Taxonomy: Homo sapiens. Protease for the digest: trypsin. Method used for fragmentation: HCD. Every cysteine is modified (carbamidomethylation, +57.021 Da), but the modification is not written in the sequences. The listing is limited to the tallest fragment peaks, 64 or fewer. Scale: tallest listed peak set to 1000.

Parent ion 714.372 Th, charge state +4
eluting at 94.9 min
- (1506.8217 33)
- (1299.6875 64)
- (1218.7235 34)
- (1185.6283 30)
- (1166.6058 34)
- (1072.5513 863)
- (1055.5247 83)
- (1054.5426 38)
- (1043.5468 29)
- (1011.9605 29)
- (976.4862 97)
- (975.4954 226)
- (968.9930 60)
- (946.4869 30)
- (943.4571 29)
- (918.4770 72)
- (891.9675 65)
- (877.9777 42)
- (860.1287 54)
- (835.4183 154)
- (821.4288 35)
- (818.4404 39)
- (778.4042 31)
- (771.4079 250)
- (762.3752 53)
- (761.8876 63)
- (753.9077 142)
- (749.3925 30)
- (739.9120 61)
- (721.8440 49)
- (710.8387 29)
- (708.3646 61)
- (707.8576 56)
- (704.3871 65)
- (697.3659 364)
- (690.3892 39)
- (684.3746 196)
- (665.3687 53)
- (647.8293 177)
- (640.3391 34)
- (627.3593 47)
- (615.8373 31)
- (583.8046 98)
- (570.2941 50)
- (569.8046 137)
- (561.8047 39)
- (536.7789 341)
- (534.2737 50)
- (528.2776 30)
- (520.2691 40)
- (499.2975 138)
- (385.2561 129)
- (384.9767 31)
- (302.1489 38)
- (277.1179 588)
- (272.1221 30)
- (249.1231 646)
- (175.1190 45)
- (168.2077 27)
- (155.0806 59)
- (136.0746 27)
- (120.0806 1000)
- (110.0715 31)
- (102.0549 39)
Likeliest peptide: FEVGDIM[Oxidation]LIRDHINLPGFSGQNPLR
Certainty: 99%
PTMs: oxidation on M7 | Molecular formula: C127H200N36O37S | Theoretical neutral mass: 2853.4596 Da | Protein: Purine nucleoside phosphorylase (PNP, P00491) | Residues: 124-148 | Precursor neutral mass: 2853.459 Da
Explained peaks: imm. E = 102.0549, imm. H = 110.0715, imm. F = 120.0806, PG internal = 155.0806, y1 = 175.1190, a2 = 249.1231, VGD internal = 272.1221, b2 = 277.1179, PGF internal = 302.1489, y3 = 385.2561, y4 = 499.2975, y10²⁺ = 536.7789, y5 = 627.3593, y6 = 684.3746, y7 = 771.4079, b13²⁺ = 778.4042, b14²⁺ = 835.4183, y23³⁺ = 860.1287, b15²⁺ = 891.9675, y8 = 918.4770, b17²⁺ = 968.9930, y9 = 975.4954, y10-H2O = 1054.5426, y10-NH3 = 1055.5247, y10 = 1072.5513, y11 = 1185.6283, y12 = 1299.6875